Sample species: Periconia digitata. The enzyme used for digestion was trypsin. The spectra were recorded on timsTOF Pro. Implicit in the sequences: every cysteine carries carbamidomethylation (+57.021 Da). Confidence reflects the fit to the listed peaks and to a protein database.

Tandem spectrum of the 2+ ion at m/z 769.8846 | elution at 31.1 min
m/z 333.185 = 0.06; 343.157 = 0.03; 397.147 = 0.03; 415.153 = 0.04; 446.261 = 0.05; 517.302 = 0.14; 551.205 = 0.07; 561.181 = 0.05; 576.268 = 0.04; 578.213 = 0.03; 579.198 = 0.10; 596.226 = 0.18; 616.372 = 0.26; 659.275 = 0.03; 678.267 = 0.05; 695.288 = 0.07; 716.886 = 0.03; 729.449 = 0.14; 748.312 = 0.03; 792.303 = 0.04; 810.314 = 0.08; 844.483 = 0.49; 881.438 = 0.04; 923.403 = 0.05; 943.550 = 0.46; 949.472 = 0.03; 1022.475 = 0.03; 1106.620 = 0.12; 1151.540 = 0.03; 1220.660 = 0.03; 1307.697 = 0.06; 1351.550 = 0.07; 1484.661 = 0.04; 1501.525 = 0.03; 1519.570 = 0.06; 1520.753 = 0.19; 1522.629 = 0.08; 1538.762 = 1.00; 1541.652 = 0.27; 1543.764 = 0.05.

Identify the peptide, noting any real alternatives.
SGSSNYVDIVALSAR
Reliability: 99%
Other contenders: n/a

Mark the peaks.
y3 333.185
y4 446.261
y5 517.302
y6 616.372
y7 729.449
y8 844.483
y9 943.550
y10 1106.620
y11 1220.660
y12 1307.697
b6 596.226
b7 695.288
b8 810.314
b9 923.403
b10 1022.475
b5-H2O 415.153
b6-H2O 578.213
b6-NH3 579.198
b7-NH3 678.267
b8-H2O 792.303
prec 1538.762

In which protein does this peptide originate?
Glutaminase A (PDIGIT_LOCUS6175, A0A9W4XIF8), residues 347 to 361.

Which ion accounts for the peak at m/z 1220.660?
Peak at m/z 1220.660, assigned y11: the last 11 residues (NYVDIVALSAR), charge 1+.

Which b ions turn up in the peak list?
b6, b7, b8, b9 and b10.